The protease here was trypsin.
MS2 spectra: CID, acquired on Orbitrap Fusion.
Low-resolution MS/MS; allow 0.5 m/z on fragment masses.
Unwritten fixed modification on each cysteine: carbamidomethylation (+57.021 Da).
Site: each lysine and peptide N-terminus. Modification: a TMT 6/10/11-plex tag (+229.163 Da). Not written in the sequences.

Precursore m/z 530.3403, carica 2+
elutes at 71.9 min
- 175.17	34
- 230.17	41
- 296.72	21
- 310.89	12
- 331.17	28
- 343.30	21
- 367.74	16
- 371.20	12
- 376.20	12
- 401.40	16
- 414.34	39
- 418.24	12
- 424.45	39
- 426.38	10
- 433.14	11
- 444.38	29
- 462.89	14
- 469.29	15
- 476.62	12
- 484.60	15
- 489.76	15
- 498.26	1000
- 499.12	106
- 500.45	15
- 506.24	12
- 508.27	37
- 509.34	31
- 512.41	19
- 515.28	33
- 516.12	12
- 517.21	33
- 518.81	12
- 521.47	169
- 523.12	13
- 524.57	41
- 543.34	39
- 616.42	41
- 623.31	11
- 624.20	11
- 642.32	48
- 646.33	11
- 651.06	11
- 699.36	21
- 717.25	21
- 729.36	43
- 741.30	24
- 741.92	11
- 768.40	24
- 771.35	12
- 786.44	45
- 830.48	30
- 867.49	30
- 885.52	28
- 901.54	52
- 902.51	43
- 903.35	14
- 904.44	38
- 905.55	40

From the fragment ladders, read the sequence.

For precursor m/z 530.3403 and charge 2+: neutral mass 1058.666 Da.

Starting from water plus a proton (19.018), the y series reads from the C-terminus:
y1 175.17: +156.15 = R
y(n) 517.21: +342.04 = maybe R + W; order not shown
y(n) 616.42: +99.21 = V
y(n) 729.36: +112.94 = L/I
MH+ exceeds the last y ion by 330.31, corresponding to T with the terminal +229.16

From a start of one proton (1.007), the b ions read from the N-terminal end:
b1 331.17: +330.16 = T with the terminal +229.16
b2 444.38: +113.21 = L/I
b3 543.34: +98.96 = V
b4 642.32: +98.98 = V
b5 699.36: +57.04 = G
b6 786.44: +87.08 = S
b7 885.52: +99.08 = V
Interval from the last b ion to the full peptide (MH+ less H2O): 156.14 = R

The matching peptide is TLVVGSVR; 1058.665 Da is its calculated mass. The masses do not tell L from I, so that choice is not read from the ladders.

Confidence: 0.99
Ions assigned: precursor-H2O++ = 521.47, b4 = 642.32, b6 = 786.44, y7 = 729.36, y6 = 616.42, b3 = 543.34, y1 = 175.17, a3 = 515.28, y5 = 517.21, b7-H2O = 867.49, b2 = 444.38, b7 = 885.52, b1 = 331.17, b6-H2O = 768.40, b5 = 699.36, y3-H2O = 343.30